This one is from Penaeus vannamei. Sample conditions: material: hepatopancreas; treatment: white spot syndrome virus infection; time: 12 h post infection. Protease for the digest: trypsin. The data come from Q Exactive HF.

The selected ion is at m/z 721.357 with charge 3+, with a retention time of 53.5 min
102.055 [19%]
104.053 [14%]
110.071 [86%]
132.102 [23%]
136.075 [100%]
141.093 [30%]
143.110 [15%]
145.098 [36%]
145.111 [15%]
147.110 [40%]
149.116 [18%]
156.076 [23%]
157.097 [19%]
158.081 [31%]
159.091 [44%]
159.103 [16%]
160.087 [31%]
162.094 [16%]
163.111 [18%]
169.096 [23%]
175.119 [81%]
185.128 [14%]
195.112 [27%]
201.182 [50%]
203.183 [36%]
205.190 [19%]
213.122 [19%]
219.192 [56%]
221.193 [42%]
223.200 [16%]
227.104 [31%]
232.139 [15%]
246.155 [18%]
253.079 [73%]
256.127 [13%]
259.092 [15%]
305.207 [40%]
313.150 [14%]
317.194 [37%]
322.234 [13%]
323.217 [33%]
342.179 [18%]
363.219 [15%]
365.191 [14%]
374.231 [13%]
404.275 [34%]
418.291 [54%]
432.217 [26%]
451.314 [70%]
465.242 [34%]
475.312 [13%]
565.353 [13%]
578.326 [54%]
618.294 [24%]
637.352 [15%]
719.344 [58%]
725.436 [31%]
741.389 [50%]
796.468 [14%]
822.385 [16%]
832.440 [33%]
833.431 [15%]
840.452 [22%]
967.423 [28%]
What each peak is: y1 = 175.119 | y2 = 246.155 | y3 = 317.194 | y4 = 432.217 | y5 = 618.294 | y6 = 719.344 | y7 = 832.440 | b1 = 465.242 | b2 = 578.326 | b3 = 741.389 | b4 = 840.452 | imm. Y = 136.075 | imm. W = 159.091
Peptide call: (+304.21)-C(+57.02)LYVNDNFLTWDAAR [near certain, 99%]
Mods: an iTRAQ 8-plex tag on the N-terminus and carbamidomethylation on C1
Backbone bonds with an ion: 11 of 14
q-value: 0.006
From protein: C-type lectin (C7M84_002444, A0A3R7MK47)
Taxon: Penaeus vannamei
Observed mass: 2161.049 Da
Residues the ladder does not order: N5-F8